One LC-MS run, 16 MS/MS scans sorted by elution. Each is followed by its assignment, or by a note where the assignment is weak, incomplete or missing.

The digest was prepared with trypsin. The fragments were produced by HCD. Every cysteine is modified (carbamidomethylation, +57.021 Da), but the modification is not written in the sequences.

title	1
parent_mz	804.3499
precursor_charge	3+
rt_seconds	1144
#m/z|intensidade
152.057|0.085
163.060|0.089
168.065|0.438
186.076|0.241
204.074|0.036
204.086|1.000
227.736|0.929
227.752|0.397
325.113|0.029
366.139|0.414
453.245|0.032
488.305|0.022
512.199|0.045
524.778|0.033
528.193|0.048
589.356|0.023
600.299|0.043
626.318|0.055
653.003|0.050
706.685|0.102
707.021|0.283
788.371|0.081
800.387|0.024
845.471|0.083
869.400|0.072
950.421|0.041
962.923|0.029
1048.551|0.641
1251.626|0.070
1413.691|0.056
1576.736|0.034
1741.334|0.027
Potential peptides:
  AN(HexNAc3Hex5Fuc1)ATIEVK: good, 90%
Labelled peaks: 488.305 y4; 589.356 y5; 600.299 b6; 453.245 b5-H2O; 168.065 ox HexNAc-2H2O; 186.076 ox HexNAc-H2O; 204.086 ox HexNAc; 366.139 ox HexHexNAc; 512.199 ox HexHexNAcFuc; 524.778 Y1^2; 528.193 ox Hex2HexNAc; 626.318 Y2^2; 788.371 Y4^2; 845.471 Y0; 869.400 Y5^2; 1048.551 Y1; 1251.626 Y2; 1413.691 Y3

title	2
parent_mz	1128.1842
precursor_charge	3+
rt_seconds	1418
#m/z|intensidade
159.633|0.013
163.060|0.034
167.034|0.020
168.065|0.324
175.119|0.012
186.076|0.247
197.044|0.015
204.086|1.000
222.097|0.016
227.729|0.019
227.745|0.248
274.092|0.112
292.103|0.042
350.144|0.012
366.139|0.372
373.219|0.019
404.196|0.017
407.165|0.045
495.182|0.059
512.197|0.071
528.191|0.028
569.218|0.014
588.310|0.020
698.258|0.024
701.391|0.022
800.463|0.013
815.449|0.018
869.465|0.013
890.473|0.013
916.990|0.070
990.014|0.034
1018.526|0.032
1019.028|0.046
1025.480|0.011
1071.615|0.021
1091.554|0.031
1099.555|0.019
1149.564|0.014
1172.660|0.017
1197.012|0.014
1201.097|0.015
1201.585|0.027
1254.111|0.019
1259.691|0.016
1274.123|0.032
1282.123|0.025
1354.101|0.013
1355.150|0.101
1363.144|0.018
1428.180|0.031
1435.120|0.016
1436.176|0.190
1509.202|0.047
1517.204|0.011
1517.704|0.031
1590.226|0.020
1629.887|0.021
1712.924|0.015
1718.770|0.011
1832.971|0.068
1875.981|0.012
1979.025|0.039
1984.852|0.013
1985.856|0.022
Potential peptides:
  GKANSTGTLVITNPTR, glycosylated (about 1753 Da of glycan, composition uncertain): good, 90%
Labelled peaks: 175.119 y1; 373.219 y3; 588.310 y5; 701.391 y6; 800.463 y7; 1071.615 y10; 1172.660 y11; 1259.691 y12; 168.065 ox HexNAc-2H2O; 186.076 ox HexNAc-H2O; 204.086 ox HexNAc; 366.139 ox HexHexNAc; 512.197 ox HexHexNAcFuc; 528.191 ox Hex2HexNAc; 815.449 Y0^2; 916.990 Y1^2; 990.014 Y1+Fuc^2; 1018.526 Y2^2; 1091.554 Y2+Fuc^2; 1099.555 Y3^2; 1629.887 Y0; 1832.971 Y1; 1979.025 Y1+Fuc; 1019.028 Y2^2 iso1

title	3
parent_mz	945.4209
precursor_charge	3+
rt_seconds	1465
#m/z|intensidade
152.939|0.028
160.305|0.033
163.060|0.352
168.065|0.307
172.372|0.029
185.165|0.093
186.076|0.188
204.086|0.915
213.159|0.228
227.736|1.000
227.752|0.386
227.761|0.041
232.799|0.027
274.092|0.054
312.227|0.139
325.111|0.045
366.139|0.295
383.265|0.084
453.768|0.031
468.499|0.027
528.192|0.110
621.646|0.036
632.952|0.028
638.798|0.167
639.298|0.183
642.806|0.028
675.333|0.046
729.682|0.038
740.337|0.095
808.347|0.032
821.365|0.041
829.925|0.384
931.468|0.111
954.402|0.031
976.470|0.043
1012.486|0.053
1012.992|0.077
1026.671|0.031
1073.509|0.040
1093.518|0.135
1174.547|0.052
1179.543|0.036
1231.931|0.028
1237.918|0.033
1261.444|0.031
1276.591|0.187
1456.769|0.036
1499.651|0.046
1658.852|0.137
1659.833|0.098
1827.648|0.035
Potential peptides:
  VLVAPPSEEAN(HexNAc2Hex6)TTK: good, 90%
Labelled peaks: 1073.509 y10; 213.159 b2; 312.227 b3; 383.265 b4; 185.165 a2; 168.065 ox HexNAc-2H2O; 186.076 ox HexNAc-H2O; 204.086 ox HexNAc; 366.139 ox HexHexNAc; 528.192 ox Hex2HexNAc; 675.333 Y3^3; 829.925 Y1^2; 931.468 Y2^2; 1012.486 Y3^2; 1093.518 Y4^2; 1174.547 Y5^2; 1658.852 Y1; 1012.992 Y3^2 iso1

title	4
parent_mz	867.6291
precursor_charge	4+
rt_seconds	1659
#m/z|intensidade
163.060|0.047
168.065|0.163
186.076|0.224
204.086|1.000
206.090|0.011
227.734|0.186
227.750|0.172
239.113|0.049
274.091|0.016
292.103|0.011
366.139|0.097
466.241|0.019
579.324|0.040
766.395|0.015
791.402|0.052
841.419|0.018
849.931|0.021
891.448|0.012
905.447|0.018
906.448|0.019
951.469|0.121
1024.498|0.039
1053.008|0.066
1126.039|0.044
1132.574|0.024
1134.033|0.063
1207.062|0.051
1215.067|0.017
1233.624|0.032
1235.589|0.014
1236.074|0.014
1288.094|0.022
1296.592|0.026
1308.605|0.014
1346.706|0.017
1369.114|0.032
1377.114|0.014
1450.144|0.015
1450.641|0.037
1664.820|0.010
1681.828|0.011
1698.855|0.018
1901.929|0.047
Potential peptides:
  THNLTNLNPDLQYR plus an N-glycan near 1769 Da; its composition is open: good, 90%
Labelled peaks: 579.324 y4; 791.402 y6; 905.447 y7; 1132.574 y9; 1346.706 y11; 239.113 b2; 466.241 b4; 1233.624 b11; 168.065 ox HexNAc-2H2O; 186.076 ox HexNAc-H2O; 204.086 ox HexNAc; 366.139 ox HexHexNAc; 849.931 Y0^2; 951.469 Y1^2; 1024.498 Y1+Fuc^2; 1053.008 Y2^2; 1126.039 Y2+Fuc^2; 1134.033 Y3^2; 1215.067 Y4^2; 1698.855 Y0; 1901.929 Y1; 906.448 y7 iso1

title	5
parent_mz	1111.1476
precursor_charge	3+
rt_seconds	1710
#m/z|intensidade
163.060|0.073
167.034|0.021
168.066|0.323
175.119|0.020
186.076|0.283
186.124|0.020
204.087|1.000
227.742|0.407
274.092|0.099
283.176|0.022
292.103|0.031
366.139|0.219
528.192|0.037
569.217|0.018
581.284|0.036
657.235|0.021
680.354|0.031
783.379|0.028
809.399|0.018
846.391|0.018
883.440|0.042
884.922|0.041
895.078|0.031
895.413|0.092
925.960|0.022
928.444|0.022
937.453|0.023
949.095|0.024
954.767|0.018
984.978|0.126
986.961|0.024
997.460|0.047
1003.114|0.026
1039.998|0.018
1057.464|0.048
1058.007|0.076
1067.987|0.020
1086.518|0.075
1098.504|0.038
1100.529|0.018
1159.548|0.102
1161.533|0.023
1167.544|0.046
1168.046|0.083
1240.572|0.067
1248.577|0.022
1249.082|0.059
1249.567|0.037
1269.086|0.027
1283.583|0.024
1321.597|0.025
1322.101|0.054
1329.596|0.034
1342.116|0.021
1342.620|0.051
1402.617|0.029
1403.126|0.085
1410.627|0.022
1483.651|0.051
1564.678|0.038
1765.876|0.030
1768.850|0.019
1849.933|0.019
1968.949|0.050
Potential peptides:
  ISPGKNATGMEVGWYR, glycosylated (about 1566 Da of glycan, composition uncertain): good, 90%
Labelled peaks: 175.119 y1; 581.284 y4; 680.354 y5; 809.399 y6; 997.460 y8; 1098.504 y9; 1283.583 y11; 783.379 y14^2; 1086.518 b11; 168.066 ox HexNAc-2H2O; 186.076 ox HexNAc-H2O; 204.087 ox HexNAc; 366.139 ox HexHexNAc; 528.192 ox Hex2HexNAc; 883.440 Y0^2; 984.978 Y1^2; 1058.007 Y1+Fuc^2; 1159.548 Y2+Fuc^2; 1167.544 Y3^2; 1248.577 Y4^2; 1329.596 Y5^2; 1765.876 Y0; 1968.949 Y1; 186.124 int(GK); 283.176 int(PGK); 1168.046 Y3^2 iso1; 1249.082 Y4^2 iso1

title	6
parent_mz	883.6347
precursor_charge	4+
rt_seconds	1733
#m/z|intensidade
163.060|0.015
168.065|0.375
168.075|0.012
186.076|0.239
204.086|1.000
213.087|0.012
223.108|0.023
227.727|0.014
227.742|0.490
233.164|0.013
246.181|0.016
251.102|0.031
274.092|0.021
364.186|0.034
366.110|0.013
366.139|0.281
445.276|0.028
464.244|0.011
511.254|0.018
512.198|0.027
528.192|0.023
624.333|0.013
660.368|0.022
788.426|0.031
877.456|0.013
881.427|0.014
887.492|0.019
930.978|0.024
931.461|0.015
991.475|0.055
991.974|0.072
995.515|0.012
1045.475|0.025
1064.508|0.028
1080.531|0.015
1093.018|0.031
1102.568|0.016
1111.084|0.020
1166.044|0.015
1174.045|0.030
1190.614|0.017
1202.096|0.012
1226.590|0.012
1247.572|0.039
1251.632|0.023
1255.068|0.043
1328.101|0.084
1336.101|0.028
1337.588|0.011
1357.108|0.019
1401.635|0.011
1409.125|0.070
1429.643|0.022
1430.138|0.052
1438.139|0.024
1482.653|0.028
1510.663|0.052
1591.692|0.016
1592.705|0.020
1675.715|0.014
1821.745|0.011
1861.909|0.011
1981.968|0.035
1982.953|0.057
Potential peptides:
  SYIFIYDGNKNSTTR with an N-glycan of about 1753 Da, composition not settled: good, 90%
Labelled peaks: 464.244 y4; 877.456 y8; 251.102 b2; 364.186 b3; 511.254 b4; 624.333 b5; 223.108 a2; 168.065 ox HexNAc-2H2O; 186.076 ox HexNAc-H2O; 204.086 ox HexNAc; 366.139 ox HexHexNAc; 512.198 ox HexHexNAcFuc; 528.192 ox Hex2HexNAc; 991.475 Y1^2; 1064.508 Y1+Fuc^2; 1093.018 Y2^2; 1166.044 Y2+Fuc^2; 1174.045 Y3^2; 1255.068 Y4^2; 1336.101 Y5^2; 1981.968 Y1; 991.974 Y1^2 iso1

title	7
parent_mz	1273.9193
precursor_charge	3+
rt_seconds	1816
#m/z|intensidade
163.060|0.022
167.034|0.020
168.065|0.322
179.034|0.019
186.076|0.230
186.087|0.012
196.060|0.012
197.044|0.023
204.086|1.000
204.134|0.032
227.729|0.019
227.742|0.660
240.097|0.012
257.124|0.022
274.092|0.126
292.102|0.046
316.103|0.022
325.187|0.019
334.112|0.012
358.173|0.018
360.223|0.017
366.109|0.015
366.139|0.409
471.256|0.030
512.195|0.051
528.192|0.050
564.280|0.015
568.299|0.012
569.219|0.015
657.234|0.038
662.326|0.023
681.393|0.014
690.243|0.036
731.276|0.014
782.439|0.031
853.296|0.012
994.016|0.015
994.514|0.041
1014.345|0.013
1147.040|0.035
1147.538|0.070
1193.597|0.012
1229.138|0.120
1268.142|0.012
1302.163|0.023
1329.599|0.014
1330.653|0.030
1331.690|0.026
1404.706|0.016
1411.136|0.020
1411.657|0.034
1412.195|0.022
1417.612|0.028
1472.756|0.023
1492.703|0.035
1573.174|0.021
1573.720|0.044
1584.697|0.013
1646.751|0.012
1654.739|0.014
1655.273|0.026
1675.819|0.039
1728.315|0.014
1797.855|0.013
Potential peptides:
  ITQQPLTPASQVNLTCQVQK carrying about 1566 Da of N-glycan of unsettled composition: good, 90%
Labelled peaks: 662.326 y5; 1472.756 y13; 471.256 b4; 681.393 b6; 782.439 b7; 325.187 b3-H2O; 168.065 ox HexNAc-2H2O; 186.076 ox HexNAc-H2O; 204.086 ox HexNAc; 366.139 ox HexHexNAc; 512.195 ox HexHexNAcFuc; 528.192 ox Hex2HexNAc; 1229.138 Y1^2; 1302.163 Y1+Fuc^2; 257.124 int(QQ); 358.173 int(TQQ)

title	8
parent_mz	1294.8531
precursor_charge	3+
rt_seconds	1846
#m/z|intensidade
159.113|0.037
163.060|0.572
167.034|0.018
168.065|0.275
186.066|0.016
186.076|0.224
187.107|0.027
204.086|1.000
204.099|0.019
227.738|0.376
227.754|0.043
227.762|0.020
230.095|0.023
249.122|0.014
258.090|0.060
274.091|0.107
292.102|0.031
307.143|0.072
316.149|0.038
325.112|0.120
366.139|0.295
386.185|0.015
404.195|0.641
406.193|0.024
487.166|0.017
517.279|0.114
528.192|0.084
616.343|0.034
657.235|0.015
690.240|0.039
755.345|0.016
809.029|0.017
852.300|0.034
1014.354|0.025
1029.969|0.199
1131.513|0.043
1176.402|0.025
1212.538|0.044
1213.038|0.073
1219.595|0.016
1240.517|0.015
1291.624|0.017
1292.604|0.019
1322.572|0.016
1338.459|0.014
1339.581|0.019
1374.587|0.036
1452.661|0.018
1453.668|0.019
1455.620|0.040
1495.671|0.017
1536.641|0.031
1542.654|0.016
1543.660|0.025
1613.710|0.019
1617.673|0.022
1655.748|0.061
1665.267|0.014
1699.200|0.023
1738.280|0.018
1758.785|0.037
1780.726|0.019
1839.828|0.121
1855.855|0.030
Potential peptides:
  SVEFTSCNDTVVIPCK plus an N-glycan near 2027 Da; its composition is open: good, 90%
Labelled peaks: 307.143 y2; 404.195 y3; 517.279 y4; 616.343 y5; 1292.604 y11; 187.107 b2; 316.149 b3; 1240.517 b11; 1339.581 b12; 1452.661 b13; 386.185 y3-H2O; 159.113 a2; 168.065 ox HexNAc-2H2O; 186.076 ox HexNAc-H2O; 204.086 ox HexNAc; 366.139 ox HexHexNAc; 528.192 ox Hex2HexNAc; 1029.969 Y1^2; 1131.513 Y2^2; 1212.538 Y3^2; 1374.587 Y5^2; 1855.855 Y0; 230.095 int(PC-CO); 249.122 int(FT); 258.090 int(PC); 1213.038 Y3^2 iso1; 1453.668 b13 iso1

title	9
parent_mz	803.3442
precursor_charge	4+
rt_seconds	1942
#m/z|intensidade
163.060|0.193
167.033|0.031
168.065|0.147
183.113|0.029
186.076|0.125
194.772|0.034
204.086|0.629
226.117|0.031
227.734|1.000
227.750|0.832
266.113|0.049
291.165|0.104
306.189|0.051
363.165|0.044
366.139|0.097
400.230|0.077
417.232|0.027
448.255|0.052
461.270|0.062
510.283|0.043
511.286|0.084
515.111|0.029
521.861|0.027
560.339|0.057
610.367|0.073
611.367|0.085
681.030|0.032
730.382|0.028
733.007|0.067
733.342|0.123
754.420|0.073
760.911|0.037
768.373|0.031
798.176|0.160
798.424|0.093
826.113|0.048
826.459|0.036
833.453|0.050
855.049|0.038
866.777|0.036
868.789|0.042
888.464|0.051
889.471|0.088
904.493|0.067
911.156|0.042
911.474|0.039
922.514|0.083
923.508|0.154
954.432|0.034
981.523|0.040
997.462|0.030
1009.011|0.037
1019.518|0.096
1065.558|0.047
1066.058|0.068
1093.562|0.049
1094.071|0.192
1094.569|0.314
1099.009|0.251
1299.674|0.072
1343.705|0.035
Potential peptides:
  TN(HexNAc2Hex5)STCSPNLDACLVAVSGK: good, 90%
Labelled peaks: 291.165 y3; 461.270 y5; 560.339 y6; 833.453 y8; 417.232 y8^2; 904.493 y9; 1019.518 y10; 1343.705 y13; 168.065 ox HexNAc-2H2O; 186.076 ox HexNAc-H2O; 204.086 ox HexNAc; 366.139 ox HexHexNAc; 733.007 Y1^3; 997.462 Y0^2; 1099.009 Y1^2; 733.342 Y1^3 iso1

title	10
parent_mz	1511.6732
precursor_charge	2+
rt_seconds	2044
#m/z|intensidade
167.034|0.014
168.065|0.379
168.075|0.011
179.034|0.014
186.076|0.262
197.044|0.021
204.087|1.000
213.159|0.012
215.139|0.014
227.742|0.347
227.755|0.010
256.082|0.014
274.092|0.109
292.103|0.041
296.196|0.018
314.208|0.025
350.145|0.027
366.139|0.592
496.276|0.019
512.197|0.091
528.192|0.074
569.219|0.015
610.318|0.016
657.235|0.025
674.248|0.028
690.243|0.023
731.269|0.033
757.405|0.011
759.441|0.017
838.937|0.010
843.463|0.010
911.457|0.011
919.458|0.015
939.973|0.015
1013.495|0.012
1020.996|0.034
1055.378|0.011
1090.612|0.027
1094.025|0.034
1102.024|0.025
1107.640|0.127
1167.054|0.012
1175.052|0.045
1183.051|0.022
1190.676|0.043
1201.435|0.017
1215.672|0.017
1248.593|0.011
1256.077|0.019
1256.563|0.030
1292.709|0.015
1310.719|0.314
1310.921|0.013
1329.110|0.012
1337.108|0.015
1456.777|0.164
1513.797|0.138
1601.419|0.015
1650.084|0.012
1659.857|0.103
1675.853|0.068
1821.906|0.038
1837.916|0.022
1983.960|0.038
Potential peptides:
  VLTLANFTTK, glycosylated (about 1915 Da of glycan, composition uncertain): good, 90%
Labelled peaks: 496.276 y4; 610.318 y5; 213.159 b2; 314.208 b3; 759.441 b7; 296.196 b3-H2O; 843.463 b8-NH3; 168.065 ox HexNAc-2H2O; 186.076 ox HexNAc-H2O; 204.087 ox HexNAc; 366.139 ox HexHexNAc; 512.197 ox HexHexNAcFuc; 528.192 ox Hex2HexNAc; 757.405 Y2^2; 919.458 Y4^2; 1107.640 Y0; 1310.719 Y1; 1456.777 Y1+Fuc; 1513.797 Y2; 1659.857 Y2+Fuc; 1675.853 Y3; 1837.916 Y4; 215.139 int(LT)

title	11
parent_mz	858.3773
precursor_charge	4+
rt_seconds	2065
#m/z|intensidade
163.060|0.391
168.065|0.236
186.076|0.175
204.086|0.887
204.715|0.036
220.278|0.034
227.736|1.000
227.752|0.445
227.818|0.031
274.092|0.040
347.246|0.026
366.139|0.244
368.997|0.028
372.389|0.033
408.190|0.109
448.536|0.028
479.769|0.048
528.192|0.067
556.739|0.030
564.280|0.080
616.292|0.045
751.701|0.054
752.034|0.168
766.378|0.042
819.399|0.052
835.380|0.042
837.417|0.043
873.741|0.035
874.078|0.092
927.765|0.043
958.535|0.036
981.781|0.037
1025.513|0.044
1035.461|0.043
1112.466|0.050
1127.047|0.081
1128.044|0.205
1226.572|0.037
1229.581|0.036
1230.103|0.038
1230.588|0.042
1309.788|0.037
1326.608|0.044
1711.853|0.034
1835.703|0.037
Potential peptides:
  AQN(HexNAc2Hex6)VSILTLCDATTGVCTK: good, 90%
Labelled peaks: 408.190 y3; 564.280 y5; 766.378 y7; 837.417 y8; 1112.466 y10; 556.739 y10^2; 1326.608 y12; 819.399 y8-H2O; 168.065 ox HexNAc-2H2O; 186.076 ox HexNAc-H2O; 204.086 ox HexNAc; 366.139 ox HexHexNAc; 528.192 ox Hex2HexNAc; 874.078 Y3^3; 1128.044 Y1^2; 1229.581 Y2^2

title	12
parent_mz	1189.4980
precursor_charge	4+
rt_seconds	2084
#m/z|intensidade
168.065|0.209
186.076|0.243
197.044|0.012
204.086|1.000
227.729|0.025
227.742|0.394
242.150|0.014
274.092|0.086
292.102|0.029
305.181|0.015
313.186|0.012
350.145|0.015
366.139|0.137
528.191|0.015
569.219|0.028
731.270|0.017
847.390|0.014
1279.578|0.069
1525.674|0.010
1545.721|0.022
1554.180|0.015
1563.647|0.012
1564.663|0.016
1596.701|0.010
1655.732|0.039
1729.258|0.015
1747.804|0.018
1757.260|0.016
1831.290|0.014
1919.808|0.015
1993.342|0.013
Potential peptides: no reliable match

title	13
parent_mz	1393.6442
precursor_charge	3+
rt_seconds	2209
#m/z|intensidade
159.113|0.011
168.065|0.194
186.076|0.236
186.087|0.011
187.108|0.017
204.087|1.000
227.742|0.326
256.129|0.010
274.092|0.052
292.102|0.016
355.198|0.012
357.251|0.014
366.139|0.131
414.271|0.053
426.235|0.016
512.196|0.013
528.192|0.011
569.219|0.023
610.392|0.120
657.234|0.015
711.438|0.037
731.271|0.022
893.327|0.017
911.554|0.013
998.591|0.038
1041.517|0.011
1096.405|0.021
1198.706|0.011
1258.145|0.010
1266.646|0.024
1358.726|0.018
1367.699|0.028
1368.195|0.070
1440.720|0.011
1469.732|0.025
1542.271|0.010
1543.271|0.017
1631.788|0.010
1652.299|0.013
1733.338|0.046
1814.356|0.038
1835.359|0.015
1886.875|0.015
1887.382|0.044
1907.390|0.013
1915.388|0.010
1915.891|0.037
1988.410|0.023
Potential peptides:
  SVSVAAGDSATLNCTVSSLTPVGPIK plus an N-glycan near 1648 Da; its composition is open: good, 90%
Labelled peaks: 357.251 y3; 414.271 y4; 610.392 y6; 711.438 y7; 911.554 y9; 998.591 y10; 1198.706 y12; 1358.726 y13; 187.108 b2; 256.129 b3-H2O; 355.198 b4-H2O; 426.235 b5-H2O; 1041.517 b12-H2O; 159.113 a2; 168.065 ox HexNAc-2H2O; 186.076 ox HexNAc-H2O; 204.087 ox HexNAc; 366.139 ox HexHexNAc; 512.196 ox HexHexNAcFuc; 528.192 ox Hex2HexNAc; 1367.699 Y1^2; 1440.720 Y1+Fuc^2; 1542.271 Y2+Fuc^2; 1368.195 Y1^2 iso1

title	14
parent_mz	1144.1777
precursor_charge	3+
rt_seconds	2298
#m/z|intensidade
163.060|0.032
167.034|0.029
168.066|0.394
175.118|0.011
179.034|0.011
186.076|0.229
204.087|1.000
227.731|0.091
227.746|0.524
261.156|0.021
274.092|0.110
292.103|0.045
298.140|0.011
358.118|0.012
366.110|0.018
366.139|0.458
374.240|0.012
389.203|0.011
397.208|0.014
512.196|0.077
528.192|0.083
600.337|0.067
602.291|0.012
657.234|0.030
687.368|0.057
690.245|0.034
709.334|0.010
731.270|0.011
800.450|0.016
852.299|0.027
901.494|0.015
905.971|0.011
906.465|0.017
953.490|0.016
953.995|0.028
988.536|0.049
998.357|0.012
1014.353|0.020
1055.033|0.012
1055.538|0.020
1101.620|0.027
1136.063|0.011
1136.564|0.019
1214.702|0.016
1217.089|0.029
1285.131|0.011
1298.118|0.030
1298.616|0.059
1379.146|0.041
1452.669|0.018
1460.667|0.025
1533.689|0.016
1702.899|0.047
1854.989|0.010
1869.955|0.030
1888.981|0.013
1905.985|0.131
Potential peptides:
  NCTLLLSTLSPELGGK, glycosylated (about 1728 Da of glycan, composition uncertain): good, 90%
Labelled peaks: 261.156 y3; 374.240 y4; 600.337 y6; 687.368 y7; 800.450 y8; 901.494 y9; 988.536 y10; 1101.620 y11; 1214.702 y12; 602.291 b5; 358.118 b3-H2O; 168.066 ox HexNAc-2H2O; 186.076 ox HexNAc-H2O; 204.087 ox HexNAc; 366.139 ox HexHexNAc; 512.196 ox HexHexNAcFuc; 528.192 ox Hex2HexNAc; 953.490 Y1^2; 1055.033 Y2^2; 1136.063 Y3^2; 1217.089 Y4^2; 1298.118 Y5^2; 1702.899 Y0; 1905.985 Y1; 389.203 int(STLS); 397.208 int(PELG); 953.995 Y1^2 iso1; 1055.538 Y2^2 iso1; 1136.564 Y3^2 iso1; 1298.616 Y5^2 iso1

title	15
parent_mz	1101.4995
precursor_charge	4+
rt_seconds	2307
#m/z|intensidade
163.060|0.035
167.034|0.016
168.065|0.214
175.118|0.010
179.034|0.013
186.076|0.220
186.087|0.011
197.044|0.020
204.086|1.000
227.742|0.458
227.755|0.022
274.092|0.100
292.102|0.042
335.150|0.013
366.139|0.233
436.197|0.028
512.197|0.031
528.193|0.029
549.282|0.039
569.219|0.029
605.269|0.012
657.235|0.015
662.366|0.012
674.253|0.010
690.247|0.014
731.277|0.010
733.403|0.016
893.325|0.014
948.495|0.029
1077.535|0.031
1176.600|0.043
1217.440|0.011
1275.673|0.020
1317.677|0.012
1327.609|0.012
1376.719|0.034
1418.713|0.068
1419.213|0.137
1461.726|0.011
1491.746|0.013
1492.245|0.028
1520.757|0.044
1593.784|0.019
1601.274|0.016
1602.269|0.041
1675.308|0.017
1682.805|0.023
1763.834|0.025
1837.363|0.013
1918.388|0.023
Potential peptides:
  GSQGQFPLTQNVTVVEGGTAILTCR carrying about 1769 Da of N-glycan of unsettled composition, taking the precursor as the M+1 isotope peak: good, 90%
Labelled peaks: 175.118 y1; 335.150 y2; 436.197 y3; 549.282 y4; 662.366 y5; 733.403 y6; 948.495 y9; 1077.535 y10; 1176.600 y11; 1275.673 y12; 1376.719 y13; 605.269 b6; 168.065 ox HexNAc-2H2O; 186.076 ox HexNAc-H2O; 204.086 ox HexNAc; 366.139 ox HexHexNAc; 512.197 ox HexHexNAcFuc; 528.193 ox Hex2HexNAc; 1418.713 Y1^2; 1491.746 Y1+Fuc^2; 1601.274 Y3^2; 186.087 int(QG); 1419.213 Y1^2 iso1; 1492.245 Y1+Fuc^2 iso1

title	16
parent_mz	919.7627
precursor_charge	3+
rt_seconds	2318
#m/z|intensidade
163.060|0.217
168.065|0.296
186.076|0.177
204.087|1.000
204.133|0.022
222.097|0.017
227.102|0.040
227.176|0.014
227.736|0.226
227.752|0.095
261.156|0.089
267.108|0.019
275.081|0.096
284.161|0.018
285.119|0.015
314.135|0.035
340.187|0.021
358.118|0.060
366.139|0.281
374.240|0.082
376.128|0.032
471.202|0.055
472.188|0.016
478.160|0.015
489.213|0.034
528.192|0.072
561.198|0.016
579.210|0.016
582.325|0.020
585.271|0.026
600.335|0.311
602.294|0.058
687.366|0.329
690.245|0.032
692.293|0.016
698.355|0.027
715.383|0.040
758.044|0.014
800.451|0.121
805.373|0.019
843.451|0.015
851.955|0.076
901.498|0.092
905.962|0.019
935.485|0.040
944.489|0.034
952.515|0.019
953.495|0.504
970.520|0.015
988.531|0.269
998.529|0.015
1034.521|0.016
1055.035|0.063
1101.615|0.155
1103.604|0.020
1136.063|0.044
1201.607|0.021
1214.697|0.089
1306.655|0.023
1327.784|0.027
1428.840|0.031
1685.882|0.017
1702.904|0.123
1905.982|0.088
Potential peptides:
  N(HexNAc2Hex4)CTLLLSTLSPELGGK: good, 90%
Labelled peaks: 204.133 y2; 261.156 y3; 374.240 y4; 600.335 y6; 687.366 y7; 800.451 y8; 901.498 y9; 988.531 y10; 1101.615 y11; 1214.697 y12; 1327.784 y13; 1428.840 y14; 275.081 b2; 376.128 b3; 489.213 b4; 602.294 b5; 715.383 b6; 582.325 y6-H2O; 970.520 y10-H2O; 358.118 b3-H2O; 471.202 b4-H2O; 472.188 b4-NH3; 585.271 b5-NH3; 698.355 b6-NH3; 998.529 b9-H2O; 168.065 ox HexNAc-2H2O; 186.076 ox HexNAc-H2O; 204.087 ox HexNAc; 366.139 ox HexHexNAc; 528.192 ox Hex2HexNAc; 851.955 Y0^2; 953.495 Y1^2; 1055.035 Y2^2; 1136.063 Y3^2; 1702.904 Y0; 1905.982 Y1; 227.102 int(PE); 227.176 int(LL); 314.135 int(SPE); 340.187 int(PEL)